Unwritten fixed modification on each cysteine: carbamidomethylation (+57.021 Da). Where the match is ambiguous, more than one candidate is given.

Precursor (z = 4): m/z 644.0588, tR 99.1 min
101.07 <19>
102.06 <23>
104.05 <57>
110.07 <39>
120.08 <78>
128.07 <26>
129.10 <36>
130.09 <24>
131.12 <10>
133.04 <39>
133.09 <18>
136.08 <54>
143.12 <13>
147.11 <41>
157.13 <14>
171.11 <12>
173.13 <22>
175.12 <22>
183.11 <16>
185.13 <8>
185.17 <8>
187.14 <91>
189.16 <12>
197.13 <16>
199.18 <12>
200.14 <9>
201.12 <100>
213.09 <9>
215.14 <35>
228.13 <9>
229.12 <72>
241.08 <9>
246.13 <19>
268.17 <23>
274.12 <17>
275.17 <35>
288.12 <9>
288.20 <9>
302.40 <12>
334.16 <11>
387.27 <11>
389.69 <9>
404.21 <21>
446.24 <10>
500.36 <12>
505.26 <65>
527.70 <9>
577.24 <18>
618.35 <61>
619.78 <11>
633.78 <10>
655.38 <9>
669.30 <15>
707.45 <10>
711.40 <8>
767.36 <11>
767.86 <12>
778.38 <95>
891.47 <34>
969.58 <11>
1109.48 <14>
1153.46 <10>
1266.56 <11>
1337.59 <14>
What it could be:
#1 VEEEDDAEHVLALTMLCLTEGAK, 0.99
Modifications: only the fixed ones
Calculated mass: 2572.2037 Da
Precursor mass error: +0.9 ppm
Bonds covered: 12 of 22
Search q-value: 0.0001
Source protein: Nucleoplasmin-3 (NPM3, O75607)
Protein positions: 54-76
Organism: Homo sapiens
Fragment assignments: 102.06: imm. E, 104.05: imm. M, 110.07: imm. H, 129.10: y1-H2O+, 130.09: y1-NH3+, 133.04: imm. C(cam), 147.11: y1+, 157.13: int LA-CO, 185.13: int LA, 187.14: int LT-CO, 197.13: int LT-H2O, 200.14: y2-H2O+, 201.12: a2+, 215.14: int LT, 229.12: b2+, 246.13: int LC-CO, 274.12: int LC, 275.17: y3+, 288.12: int TEG, 389.69: y7++, 404.21: y4+, 446.24: y8++, 505.26: y5+, 527.70: b9++, 577.24: b10++, 618.35: y6+, 633.78: b11++, 669.30: b12++, 767.36: b14-H2O++, 767.86: b14-H2O++ isotope, 778.38: y7+, 891.47: y8+, 1153.46: b10+, 1266.56: b11+, 1337.59: b12+

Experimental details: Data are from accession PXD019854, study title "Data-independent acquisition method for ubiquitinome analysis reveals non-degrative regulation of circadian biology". Species sampled: Homo sapiens. Recorded for this sample: strain: U2OS; material: cells; treatment: MG132 (proteasome inhibitor); dose: 10 µM; time: 4 h; medium: DMEM with 10% fetal bovine serum; extract: diGly (K-ε-GG) antibody enrichment; fraction: pool P2. Cleavage enzyme: trypsin. How were the spectra acquired? On Q Exactive, using HCD.